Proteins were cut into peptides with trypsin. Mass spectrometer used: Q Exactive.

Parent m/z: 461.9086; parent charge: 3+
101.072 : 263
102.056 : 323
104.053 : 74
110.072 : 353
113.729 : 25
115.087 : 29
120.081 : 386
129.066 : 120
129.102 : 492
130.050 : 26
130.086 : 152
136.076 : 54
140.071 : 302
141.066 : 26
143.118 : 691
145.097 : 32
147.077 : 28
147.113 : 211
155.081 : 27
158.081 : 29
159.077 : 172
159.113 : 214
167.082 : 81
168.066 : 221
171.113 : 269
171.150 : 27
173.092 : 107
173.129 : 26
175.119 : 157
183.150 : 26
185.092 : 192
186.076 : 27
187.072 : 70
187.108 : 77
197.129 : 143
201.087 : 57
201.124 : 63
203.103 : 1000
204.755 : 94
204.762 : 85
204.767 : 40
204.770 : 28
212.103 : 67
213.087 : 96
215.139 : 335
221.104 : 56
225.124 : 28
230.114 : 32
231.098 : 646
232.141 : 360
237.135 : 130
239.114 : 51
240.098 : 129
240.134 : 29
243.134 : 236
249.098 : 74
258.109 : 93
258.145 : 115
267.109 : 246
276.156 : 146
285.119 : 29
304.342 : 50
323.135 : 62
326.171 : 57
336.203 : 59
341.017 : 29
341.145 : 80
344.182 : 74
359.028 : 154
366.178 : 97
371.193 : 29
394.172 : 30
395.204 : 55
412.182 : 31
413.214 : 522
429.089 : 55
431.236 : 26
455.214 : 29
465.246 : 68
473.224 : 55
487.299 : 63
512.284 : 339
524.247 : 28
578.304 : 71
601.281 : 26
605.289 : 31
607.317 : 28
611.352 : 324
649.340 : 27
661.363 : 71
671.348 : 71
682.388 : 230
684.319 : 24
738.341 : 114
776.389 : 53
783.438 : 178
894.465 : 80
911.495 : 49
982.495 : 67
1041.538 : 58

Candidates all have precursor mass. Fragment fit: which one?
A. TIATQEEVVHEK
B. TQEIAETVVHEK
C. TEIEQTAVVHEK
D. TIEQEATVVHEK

Which one? C, TEIEQTAVVHEK.

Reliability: confident, 99%
Assigned peaks:
a2+ 203.103
b2+ 231.098
y3+ 413.214
y1-H2O+ 129.102
immonium H 110.072
y4+ 512.284
y5+ 611.352
immonium E 102.056
immonium Q 101.072
y6+ 682.388
y1+ 147.113
y7+ 783.438
y1-NH3+ 130.086
y2+ 276.156
y2-H2O+ 258.145
internal VHE 366.178
b2-H2O+ 213.087
y8-NH3+ 894.465
b3+ 344.182
internal VVHE 465.246
internal VVH 336.203
b3-H2O+ 326.171
y3-H2O+ 395.204
b4+ 473.224
y8+ 911.495
b4-H2O+ 455.214
internal IEQ 371.193
b5+ 601.281
b6-H2O+ 684.319